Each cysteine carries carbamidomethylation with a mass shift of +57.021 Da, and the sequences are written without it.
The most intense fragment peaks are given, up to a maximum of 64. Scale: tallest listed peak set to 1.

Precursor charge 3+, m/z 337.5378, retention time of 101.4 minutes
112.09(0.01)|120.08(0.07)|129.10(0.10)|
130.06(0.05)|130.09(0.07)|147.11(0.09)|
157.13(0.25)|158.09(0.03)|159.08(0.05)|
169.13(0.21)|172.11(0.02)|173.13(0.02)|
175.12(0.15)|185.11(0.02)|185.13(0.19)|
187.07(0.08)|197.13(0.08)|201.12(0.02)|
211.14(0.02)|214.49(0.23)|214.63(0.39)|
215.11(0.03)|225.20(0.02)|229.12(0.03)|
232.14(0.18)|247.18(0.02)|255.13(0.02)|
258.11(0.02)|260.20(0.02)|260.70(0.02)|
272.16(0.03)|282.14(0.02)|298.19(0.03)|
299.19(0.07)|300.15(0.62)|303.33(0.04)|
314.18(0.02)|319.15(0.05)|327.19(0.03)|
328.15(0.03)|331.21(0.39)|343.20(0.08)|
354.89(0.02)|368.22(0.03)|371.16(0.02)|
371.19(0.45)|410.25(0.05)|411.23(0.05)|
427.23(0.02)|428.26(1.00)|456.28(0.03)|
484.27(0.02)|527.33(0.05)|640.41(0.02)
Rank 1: AIDALVPVGR, firm, 99%
Molecular formula: C45H79N13O13
Calculated mass: 1009.5920 Da
Share of listed intensity explained: 80%
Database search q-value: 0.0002
Precursor neutral mass: 1009.592 Da
Order not shown by the fragments: A1-I2
Fragment matches:
112.09(0.01) Imm-R-NH3|120.08(0.07) ?|129.10(0.10) ?|
130.06(0.05) ?|130.09(0.07) ?|147.11(0.09) ?|
157.13(0.25) a2|158.09(0.03) y1-NH3|159.08(0.05) internal DA-CO|
169.13(0.21) internal VP-CO|172.11(0.02) ?|173.13(0.02) ?|
175.12(0.15) y1|185.11(0.02) ?|185.13(0.19) b2|
187.07(0.08) internal DA|197.13(0.08) internal VP|201.12(0.02) internal ID-CO|
211.14(0.02) ?|214.49(0.23) ?|214.63(0.39) y4²⁺|
215.11(0.03) y2-NH3|225.20(0.02) ?|229.12(0.03) internal ID|
232.14(0.18) y2|247.18(0.02) ?|255.13(0.02) ?|
258.11(0.02) ?|260.20(0.02) ?|260.70(0.02) ?|
272.16(0.03) a3|282.14(0.02) b3-H2O|298.19(0.03) ?|
299.19(0.07) ?|300.15(0.62) b3|303.33(0.04) ?|
314.18(0.02) y3-NH3|319.15(0.05) ?|327.19(0.03) ?|
328.15(0.03) ?|331.21(0.39) y3|343.20(0.08) a4|
354.89(0.02) ?|368.22(0.03) ?|371.16(0.02) ?|
371.19(0.45) b4|410.25(0.05) y4-H2O|411.23(0.05) y4-NH3|
427.23(0.02) ?|428.26(1.00) y4|456.28(0.03) a5|
484.27(0.02) b5|527.33(0.05) y5|640.41(0.02) y6

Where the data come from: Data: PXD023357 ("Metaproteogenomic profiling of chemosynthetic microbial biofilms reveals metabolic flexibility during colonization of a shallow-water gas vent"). Experimental condition: organism: microbial mat metagenome (Epsilon- and Gammaproteobacteria); material: filamentous microbial biofilm; setting: shallow-water marine gas vent, about 3 m depth; extract: total protein, Laemmli buffer and urea, in-gel trypsin digest; method: label-free nanoLC-MS/MS, C18, Q Exactive HF, data-dependent acquisition. Digested with trypsin.